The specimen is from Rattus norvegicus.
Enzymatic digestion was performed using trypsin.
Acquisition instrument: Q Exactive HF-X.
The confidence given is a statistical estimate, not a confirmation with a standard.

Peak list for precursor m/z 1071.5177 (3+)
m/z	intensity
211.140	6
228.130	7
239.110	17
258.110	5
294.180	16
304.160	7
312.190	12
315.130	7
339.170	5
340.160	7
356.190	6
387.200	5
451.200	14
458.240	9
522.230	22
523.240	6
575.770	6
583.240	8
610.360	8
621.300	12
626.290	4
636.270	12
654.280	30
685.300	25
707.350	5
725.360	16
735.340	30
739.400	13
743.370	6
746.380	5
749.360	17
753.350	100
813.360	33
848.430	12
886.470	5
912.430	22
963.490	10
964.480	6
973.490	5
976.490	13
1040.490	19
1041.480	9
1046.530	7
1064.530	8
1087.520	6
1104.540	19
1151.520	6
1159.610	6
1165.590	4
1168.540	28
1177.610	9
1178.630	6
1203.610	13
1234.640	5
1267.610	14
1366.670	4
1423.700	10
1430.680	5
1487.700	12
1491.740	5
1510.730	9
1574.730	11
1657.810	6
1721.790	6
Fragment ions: 304.160 y2; 451.200 y3; 522.230 y4; 685.300 y5; 813.360 y6; 912.430 y7; 1040.490 y8; 1168.540 y9; 1267.610 y10; 1430.680 y11; 1487.700 y12; 1574.730 y13; 1721.790 y14; 239.110 b2; 340.160 b3; 583.240 b5; 654.280 b6; 753.350 b7; 963.490 b9; 1064.530 b10; 1177.610 b11; 1234.640 b12; 1491.740 b14; 746.380 b14 2+; 387.200 y3-CH4SO; 621.300 y5-CH4SO; 749.360 y6-CH4SO; 848.430 y7-CH4SO; 1104.540 y9-CH4SO; 1151.520 y9-NH3; 575.770 y9-H2O 2+; 1203.610 y10-CH4SO; 1366.670 y11-CH4SO; 1423.700 y12-CH4SO; 636.270 b6-H2O; 735.340 b7-H2O; 1046.530 b10-H2O; 1159.610 b11-H2O; 964.480 b18-H2O 2+; 1510.730 b27-H2O 2+; 626.290 a6; 725.360 a7; 258.110 int(QE); 294.180 int(PLT-H2O); 312.190 int(PLT); 315.130 int(QDA); 356.190 int(VQQ)
Top hit: THTQDAVPLTLGQEFSGYVQQVQYAM(ox)ER (confident)
PTMs: oxidation on M26 | Elemental formula: C140H214N38O47S | Monoisotopic mass: 3211.5244 Da | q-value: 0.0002 | From protein: Fumarate hydratase, mitochondrial (Fh, P14408) | Protein positions: 231-258 | Taxon: Rattus norvegicus | Observed mass: 3211.531 Da | Residues the ladder does not order: T1-H2, Q4-D5, P8-L9, Q13-E14, E27-R28